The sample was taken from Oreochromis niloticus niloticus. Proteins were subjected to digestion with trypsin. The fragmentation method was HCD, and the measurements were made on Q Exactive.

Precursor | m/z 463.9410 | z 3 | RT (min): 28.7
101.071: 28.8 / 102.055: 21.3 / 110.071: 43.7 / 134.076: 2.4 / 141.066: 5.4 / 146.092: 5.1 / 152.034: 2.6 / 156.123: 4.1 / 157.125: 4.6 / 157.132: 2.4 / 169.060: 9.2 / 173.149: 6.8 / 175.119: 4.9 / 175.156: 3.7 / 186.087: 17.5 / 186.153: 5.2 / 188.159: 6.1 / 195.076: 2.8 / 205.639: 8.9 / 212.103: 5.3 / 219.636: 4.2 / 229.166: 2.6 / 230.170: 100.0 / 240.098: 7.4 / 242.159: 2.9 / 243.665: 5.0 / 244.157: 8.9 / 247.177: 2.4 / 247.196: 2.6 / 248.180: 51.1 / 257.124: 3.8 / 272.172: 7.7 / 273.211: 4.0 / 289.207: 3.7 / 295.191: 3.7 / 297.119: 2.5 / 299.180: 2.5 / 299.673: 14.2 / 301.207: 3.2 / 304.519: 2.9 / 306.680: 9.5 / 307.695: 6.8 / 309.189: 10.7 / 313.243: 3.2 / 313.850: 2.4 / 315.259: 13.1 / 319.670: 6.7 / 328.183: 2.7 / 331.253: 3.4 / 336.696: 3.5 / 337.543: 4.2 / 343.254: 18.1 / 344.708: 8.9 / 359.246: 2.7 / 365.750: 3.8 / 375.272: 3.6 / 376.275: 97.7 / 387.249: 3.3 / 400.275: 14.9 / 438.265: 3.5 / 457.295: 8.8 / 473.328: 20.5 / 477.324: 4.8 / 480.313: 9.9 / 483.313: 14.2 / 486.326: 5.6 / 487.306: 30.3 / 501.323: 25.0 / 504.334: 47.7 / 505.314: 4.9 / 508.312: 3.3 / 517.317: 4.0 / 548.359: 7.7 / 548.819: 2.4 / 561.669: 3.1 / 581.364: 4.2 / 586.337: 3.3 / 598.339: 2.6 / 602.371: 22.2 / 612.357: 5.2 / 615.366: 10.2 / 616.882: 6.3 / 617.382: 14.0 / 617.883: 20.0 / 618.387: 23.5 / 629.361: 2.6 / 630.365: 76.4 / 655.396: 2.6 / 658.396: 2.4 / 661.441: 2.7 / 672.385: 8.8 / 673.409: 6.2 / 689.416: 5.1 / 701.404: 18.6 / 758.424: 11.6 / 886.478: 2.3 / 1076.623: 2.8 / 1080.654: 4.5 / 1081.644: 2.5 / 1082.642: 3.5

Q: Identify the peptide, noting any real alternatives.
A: (tmt)-IGTEAGQQK(tmt) - 99%

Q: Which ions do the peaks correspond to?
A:
m/z 101.071: Q immonium
m/z 102.055: E immonium
m/z 230.170: tag ion
m/z 244.157: y2-NH3^2
m/z 257.124: AGQ internal
m/z 315.259: a1
m/z 336.696: y4-NH3^2
m/z 343.254: b1
m/z 359.246: y1-NH3
m/z 376.275: y1
m/z 400.275: b2
m/z 473.328: a3
m/z 483.313: b3-H2O
m/z 486.326: y2-H2O
m/z 487.306: y2-NH3
m/z 501.323: b3
m/z 504.334: y2
m/z 602.371: a4
m/z 612.357: b4-H2O
m/z 615.366: y3-NH3
m/z 630.365: b4
m/z 672.385: y4-NH3
m/z 673.409: a5
m/z 689.416: y4
m/z 701.404: b5
m/z 758.424: b6
m/z 886.478: b7

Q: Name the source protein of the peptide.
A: Filamin A (flna, I3KN85), residues 571 to 579.

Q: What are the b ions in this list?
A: b1, b2, b3, b4, b5, b6 and b7.